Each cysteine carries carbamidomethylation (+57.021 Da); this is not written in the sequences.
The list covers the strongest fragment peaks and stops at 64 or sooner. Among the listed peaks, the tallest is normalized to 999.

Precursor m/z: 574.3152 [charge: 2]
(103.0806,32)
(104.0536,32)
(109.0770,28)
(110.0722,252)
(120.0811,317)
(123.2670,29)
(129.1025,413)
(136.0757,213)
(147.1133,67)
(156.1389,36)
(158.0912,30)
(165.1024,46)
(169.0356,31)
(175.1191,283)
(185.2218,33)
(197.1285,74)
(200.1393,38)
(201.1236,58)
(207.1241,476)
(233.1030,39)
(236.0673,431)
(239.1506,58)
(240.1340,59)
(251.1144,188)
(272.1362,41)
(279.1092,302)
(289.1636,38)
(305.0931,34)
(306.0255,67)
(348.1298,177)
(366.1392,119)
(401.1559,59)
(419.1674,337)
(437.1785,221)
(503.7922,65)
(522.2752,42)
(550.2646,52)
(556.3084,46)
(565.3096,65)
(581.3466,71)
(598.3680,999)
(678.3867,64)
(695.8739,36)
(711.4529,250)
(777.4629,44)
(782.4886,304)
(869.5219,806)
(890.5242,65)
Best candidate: (+26)-DHSAIPVINR (probable)
Calculated mass: 1146.6146 Da; Precursor mass error: +1.1 ppm; Source protein: Aminopeptidase N (ANPEP, P15144); Organism: Homo sapiens
Marked peaks:
m/z 598.37: y5
m/z 869.52: y8
m/z 419.17: b4-H2O
m/z 782.49: y7
m/z 279.11: b2
m/z 175.12: y1
m/z 110.07: imm H
m/z 711.45: y6
m/z 437.18: b4
m/z 251.11: a2
m/z 348.13: b3-H2O
m/z 366.14: b3
m/z 197.13: PV internal
m/z 581.35: y5-NH3
m/z 565.31: prec-H2O 2+
m/z 503.79: y9 2+
m/z 550.26: b5
m/z 272.14: y2-NH3
m/z 289.16: y2
m/z 158.09: y1-NH3

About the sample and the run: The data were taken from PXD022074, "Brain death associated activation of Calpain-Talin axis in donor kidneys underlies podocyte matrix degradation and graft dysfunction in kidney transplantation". The sample derives from Homo sapiens. Sample details: run type: fraction series; material: kidney cortex biopsy, pooled; fraction: gel slice 06. Enzyme: trypsin. The mass spectrometer was Q Exactive HF.